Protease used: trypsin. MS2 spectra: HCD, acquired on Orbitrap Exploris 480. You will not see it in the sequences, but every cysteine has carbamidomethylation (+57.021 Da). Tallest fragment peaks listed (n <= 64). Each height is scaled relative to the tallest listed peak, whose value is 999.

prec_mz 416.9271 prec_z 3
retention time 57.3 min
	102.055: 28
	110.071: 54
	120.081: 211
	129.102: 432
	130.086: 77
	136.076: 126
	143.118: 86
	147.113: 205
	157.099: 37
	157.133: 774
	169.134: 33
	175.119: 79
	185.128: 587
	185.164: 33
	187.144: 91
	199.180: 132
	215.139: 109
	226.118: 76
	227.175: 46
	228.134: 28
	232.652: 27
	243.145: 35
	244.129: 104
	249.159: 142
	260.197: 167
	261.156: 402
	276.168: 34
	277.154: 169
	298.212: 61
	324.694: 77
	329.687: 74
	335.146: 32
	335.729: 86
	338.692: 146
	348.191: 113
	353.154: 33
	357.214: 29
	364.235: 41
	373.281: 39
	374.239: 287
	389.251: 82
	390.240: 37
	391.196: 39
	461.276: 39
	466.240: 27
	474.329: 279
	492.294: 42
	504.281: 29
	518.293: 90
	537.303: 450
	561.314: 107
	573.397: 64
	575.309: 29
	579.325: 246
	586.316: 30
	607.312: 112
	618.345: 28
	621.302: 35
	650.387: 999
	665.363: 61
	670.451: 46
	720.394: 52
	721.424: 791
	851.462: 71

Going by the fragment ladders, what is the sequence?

The precursor ion at m/z 416.9271 carries charge 3+, so its neutral mass is 1247.759 Da.

The y ions, taken from the C-terminus, build up from water plus a proton (19.018):
y1 147.113: +128.095 = K
y2 260.197: +113.084 = L/I
y3 373.281: +113.084 = L/I
y4 474.329: +101.048 = T
y5 573.397: +99.068 = V
y6 670.451: +97.054 = P
Between the last y ion and the whole peptide (MH+): 578.32 = an open gap

The b-ion series, read from the N-terminus, with a start of 1.007 (one proton):
b2 227.175: +226.168 = a mass that would fit L/I + L/I
b3 364.235: +137.060 = H
b 492.294: +128.059 = tentatively Q, or A + G, order unknown
b 579.325: +87.031 = S

Result: [gap 226.168]H[gap 128.059]SPVTLLK, incomplete where a mass is shown. L = Leu or Ile.

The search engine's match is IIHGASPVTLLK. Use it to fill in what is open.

II weighs 226.168, for the gap of 226.168.
GA weighs 128.059, for the gap of 128.059.
The whole peptide comes to 1247.760 Da, against 1247.759 measured.

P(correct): 99%
Fragment assignments: [(147.11, "y1"), (260.20, "y2"), (373.28, "y3"), (187.14, "y3 2+"), (474.33, "y4"), (573.40, "y5"), (670.45, "y6"), (335.73, "y6 2+"), (227.18, "b2"), (364.24, "b3"), (492.29, "b5"), (579.33, "b6"), (338.69, "b7 2+"), (129.10, "y1-H2O"), (130.09, "y1-NH3"), (561.31, "b6-H2O"), (329.69, "b7-H2O 2+"), (199.18, "a2"), (353.15, "internal HGAS"), (110.07, "imm. H")]